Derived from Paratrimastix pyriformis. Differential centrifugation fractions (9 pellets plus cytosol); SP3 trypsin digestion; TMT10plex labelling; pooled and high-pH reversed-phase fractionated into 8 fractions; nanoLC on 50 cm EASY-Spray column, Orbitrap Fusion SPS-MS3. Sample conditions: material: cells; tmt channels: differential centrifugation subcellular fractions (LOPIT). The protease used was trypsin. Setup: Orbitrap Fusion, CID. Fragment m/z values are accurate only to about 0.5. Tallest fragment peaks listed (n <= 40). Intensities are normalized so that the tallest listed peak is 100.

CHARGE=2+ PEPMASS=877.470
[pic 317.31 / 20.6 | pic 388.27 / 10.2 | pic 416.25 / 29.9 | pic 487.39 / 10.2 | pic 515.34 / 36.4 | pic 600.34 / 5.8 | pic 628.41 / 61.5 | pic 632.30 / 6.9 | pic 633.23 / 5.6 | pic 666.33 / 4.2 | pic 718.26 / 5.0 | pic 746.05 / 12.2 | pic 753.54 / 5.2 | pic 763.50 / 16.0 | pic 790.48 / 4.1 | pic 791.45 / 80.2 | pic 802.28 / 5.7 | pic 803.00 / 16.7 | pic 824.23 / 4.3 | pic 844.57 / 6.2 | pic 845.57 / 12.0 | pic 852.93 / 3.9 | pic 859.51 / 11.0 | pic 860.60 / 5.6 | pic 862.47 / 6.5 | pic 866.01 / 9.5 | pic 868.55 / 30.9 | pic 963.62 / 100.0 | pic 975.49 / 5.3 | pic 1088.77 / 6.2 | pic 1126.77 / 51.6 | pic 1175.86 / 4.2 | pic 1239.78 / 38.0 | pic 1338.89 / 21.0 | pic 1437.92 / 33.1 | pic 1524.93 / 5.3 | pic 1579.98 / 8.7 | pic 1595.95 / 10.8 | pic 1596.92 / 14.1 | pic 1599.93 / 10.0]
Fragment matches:
y3 +AAR 317.31
y6 +SFD 666.33
y9 +PSL 963.62
y10 +Y 1126.77
y11 +L 1239.78
y12 +V 1338.89
b2 +[+229.1629]-GE 416.25
b3 +V 515.34
b4 +L 628.41
b5 +Y 791.45
b7 +PS 975.49
b8 +L 1088.77
b9 +S 1175.86
b11 +FD 1437.92
b13 +AA 1579.98
a2 388.27
a3 487.39
a4 600.34
a5 763.50
parent-H2O++ 868.55
Candidate: [+229.1629]-GEVLYPSLSFDAAR
Estimated confidence: 0.99
Also possible: none close
PTMs: a TMT 6/10/11-plex tag on the N-terminus; Molecular formula: C77[13C]4H125N18[15N]O24; Backbone bonds with an ion: 9 of 13; Species: Paratrimastix pyriformis; Neutral mass: 1752.925 Da; Stretches of unproven order: G1-E2, P6-S7, F10-D11